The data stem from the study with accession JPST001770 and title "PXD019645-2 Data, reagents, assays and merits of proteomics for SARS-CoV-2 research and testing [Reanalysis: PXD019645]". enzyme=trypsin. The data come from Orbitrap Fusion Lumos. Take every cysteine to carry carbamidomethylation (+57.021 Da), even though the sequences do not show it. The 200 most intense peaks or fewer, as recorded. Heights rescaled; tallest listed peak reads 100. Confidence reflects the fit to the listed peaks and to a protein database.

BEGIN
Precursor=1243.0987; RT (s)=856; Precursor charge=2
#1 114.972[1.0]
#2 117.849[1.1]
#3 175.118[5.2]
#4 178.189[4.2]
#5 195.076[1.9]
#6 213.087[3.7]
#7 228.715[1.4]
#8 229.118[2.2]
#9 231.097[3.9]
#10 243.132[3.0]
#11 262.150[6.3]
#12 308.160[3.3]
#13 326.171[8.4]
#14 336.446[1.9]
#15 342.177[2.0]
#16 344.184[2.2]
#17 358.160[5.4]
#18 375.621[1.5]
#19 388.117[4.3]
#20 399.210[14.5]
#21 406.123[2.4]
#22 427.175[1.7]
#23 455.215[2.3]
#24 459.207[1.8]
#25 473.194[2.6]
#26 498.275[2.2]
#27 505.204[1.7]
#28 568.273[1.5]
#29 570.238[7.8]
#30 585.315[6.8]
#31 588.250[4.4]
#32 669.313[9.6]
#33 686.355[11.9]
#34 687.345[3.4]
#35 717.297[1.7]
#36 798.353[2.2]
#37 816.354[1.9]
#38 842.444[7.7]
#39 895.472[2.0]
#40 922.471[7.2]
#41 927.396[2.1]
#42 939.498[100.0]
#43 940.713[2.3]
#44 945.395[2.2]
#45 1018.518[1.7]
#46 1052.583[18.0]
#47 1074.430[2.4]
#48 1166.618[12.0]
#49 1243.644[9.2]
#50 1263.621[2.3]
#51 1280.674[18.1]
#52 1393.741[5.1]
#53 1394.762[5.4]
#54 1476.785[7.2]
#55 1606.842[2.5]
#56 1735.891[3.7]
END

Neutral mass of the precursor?
Computed: 2484.183 Da. Method: (m/z − 1.00728) × 2.

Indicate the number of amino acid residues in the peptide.
22 amino acid residues.

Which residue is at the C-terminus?
Arginine, written R.

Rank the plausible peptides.
ETIEDVEEM(+15.99)LNNLPGVTSVHSR
Match confidence: 99%

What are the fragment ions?
175.12	y1
213.09	b2-18
229.12	internal VE
231.10	b2
243.13	internal IE
262.15	y2
326.17	b3-18
342.18	internal LNN
344.18	b3
358.16	internal IED
388.12	internal EEM(+15.99)-18
399.21	y3
406.12	internal EEM(+15.99)
455.22	b4-18
459.21	internal TIED
498.28	y4
568.27	y5-17
570.24	b5-18
585.32	y5
588.25	b5
669.31	b6-18
686.36	y6
798.35	b7-18
816.35	b7
842.44	y8
922.47	y9-17
927.40	b8-18
939.50	y9
945.40	b8
1052.58	y10
1074.43	b9-18
1166.62	y11
1263.62	y12-17
1280.67	y12
1393.74	y13
1476.79	y14-64